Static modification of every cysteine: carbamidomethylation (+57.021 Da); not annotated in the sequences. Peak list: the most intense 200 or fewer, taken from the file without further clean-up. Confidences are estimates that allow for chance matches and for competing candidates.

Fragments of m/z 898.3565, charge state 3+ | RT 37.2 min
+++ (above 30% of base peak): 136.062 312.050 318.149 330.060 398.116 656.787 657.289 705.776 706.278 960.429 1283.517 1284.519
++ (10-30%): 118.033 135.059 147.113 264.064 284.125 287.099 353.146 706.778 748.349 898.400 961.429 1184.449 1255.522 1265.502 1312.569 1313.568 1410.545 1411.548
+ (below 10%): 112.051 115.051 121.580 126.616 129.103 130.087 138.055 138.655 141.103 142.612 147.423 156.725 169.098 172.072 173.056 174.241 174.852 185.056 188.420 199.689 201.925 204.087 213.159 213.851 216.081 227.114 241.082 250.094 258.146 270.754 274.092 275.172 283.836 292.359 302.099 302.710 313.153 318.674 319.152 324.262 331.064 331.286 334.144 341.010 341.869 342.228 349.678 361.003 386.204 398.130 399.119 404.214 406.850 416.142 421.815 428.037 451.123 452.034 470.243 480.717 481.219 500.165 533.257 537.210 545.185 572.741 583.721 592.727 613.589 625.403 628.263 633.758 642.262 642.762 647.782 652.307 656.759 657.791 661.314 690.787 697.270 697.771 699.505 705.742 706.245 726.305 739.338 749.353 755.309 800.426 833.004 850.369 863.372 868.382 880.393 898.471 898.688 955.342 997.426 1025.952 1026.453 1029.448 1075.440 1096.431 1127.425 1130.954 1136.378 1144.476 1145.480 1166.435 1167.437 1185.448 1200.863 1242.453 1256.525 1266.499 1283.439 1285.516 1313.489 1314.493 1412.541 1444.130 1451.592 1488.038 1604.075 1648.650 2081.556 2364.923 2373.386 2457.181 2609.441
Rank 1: GGGDEESGEHTQVPADS(+79.97)PDSQEEQK (confidence 0.99)
Modifications: phosphorylation on S17 | Precursor mass error: +2.5 ppm | Matched intensity: 57% | Bond coverage: 19 of 24 | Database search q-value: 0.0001 | Source protein: A-kinase anchor protein 12 (AKAP12, Q02952) | Residues: 538-562
Fragment ions: 705.776 is y12++, 1283.517 is b13+, 706.278 is y12++ 13C, 656.787 is y12-H3PO4++, 1284.519 is b13+ 13C, 657.289 is y12-H3PO4++ 13C, 960.429 is y8+, 1312.569 is y12-H3PO4+, 1410.545 is y12+, 1313.568 is y12-H3PO4+ 13C, 1411.548 is y12+ 13C, 284.125 is internal PAD, 748.349 is y6+, 287.099 is b4+, 1255.522 is a13+, 1184.449 is b12+, 1265.502 is b13-H2O+, 147.113 is y1+, 706.778 is y12++ 13C2, 961.429 is y8+ 13C, 1029.448 is y9-H3PO4+, 1127.425 is y9+, 129.103 is y1-H2O+, 480.717 is y8++, 1166.435 is b12-H2O+, 1285.516 is b13+ 13C2, 1266.499 is b13-H2O+ 13C, 642.762 is b13++ 13C, 386.204 is y3-H2O+, 1242.453 is y10+, 572.741 is y10-H3PO4++, 398.130 is b5-H2O+, 1144.476 is y10-H3PO4+, 1313.489 is y11+, 1185.448 is b12+ 13C, 583.721 is b12-H2O++, 404.214 is y3+, 1026.453 is y19-H3PO4++ 13C, 169.098 is internal PA, 592.727 is b12++, 275.172 is y2+, 657.791 is y12-H3PO4++ 13C2, 258.146 is y2-NH3+, 115.051 is b2+, 1145.480 is y10-H3PO4+ 13C, 642.262 is b13++, 141.103 is internal PA-CO, 1025.952 is y19-H3PO4++, 1314.493 is y11+ 13C, 863.372 is y7+, 755.309 is y13++, 955.342 is b10+, 481.219 is y8++ 13C, 302.099 is internal GDE, 726.305 is b15++, 451.123 is internal PADS(+79.97), 545.185 is b6+, 1412.541 is y12+ 13C2, 416.142 is b5+, 749.353 is y6+ 13C, 1167.437 is b12-H2O+ 13C, 130.087 is y1-NH3+, 173.056 is internal GD, 172.072 is b3+, 690.787 is b14++, 661.314 is y5+, 1256.525 is a13+ 13C, 533.257 is y4+, 1096.431 is b22-H3PO4++, 1130.954 is y20-NH3++

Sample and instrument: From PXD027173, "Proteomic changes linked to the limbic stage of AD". Derived from Homo sapiens. Enzyme: trypsin. Mass spectrometer: Q Exactive HF. Fragmentation method: HCD.